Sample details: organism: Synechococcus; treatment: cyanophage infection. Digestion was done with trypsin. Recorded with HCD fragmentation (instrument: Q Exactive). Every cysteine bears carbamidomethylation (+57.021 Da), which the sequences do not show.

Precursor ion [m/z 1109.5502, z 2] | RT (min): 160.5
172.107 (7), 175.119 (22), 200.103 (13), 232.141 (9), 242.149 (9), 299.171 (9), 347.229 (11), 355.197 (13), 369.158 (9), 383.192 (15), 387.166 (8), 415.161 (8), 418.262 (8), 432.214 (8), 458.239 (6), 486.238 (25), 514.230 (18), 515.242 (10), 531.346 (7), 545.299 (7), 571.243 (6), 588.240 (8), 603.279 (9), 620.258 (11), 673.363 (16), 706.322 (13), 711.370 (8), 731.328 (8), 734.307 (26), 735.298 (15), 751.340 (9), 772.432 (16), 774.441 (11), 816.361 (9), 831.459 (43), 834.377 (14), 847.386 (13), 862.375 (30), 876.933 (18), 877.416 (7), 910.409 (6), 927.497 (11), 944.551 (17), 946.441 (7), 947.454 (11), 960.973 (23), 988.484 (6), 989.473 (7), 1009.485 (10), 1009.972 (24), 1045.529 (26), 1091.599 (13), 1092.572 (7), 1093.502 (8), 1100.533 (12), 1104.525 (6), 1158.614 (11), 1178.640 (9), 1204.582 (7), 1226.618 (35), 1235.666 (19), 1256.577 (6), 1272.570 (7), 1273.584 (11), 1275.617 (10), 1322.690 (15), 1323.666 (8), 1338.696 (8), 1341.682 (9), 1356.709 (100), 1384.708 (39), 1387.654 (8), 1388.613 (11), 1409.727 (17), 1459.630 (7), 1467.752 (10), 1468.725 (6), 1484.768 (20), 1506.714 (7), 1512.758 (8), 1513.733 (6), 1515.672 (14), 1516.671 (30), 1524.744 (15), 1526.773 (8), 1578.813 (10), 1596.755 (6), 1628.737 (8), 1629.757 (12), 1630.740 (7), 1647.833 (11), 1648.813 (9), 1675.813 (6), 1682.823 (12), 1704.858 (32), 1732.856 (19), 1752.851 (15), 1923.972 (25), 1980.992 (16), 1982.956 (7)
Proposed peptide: MPS[Formyl]AVGYQPTLGTDVGALQER (50%); [Formyl]-MPSAVGYQPTLGTDVGALQER (15%)
The fragments leave the site open.
Observed mass: 2217.086 Da
Peaks accounted for for the leading candidate: 175.119 y1; 242.149 GAL internal; 383.192 PS[Formyl]AV internal; 415.161 b4; 432.214 y3; 486.238 a5; 514.230 b5; 545.299 y4; 571.243 b6; 603.279 PS[Formyl]AVGY internal; 673.363 y6; 706.322 a7; 734.307 b7; 772.432 y7; 834.377 a8; 862.375 b8; 1045.529 y10; 1100.533 precursor-H2O^2; 1158.614 y11; 1338.696 y13-H2O; 1356.709 y13; 1467.752 y14-NH3; 1484.768 y14; 1647.833 y15; 1704.858 y16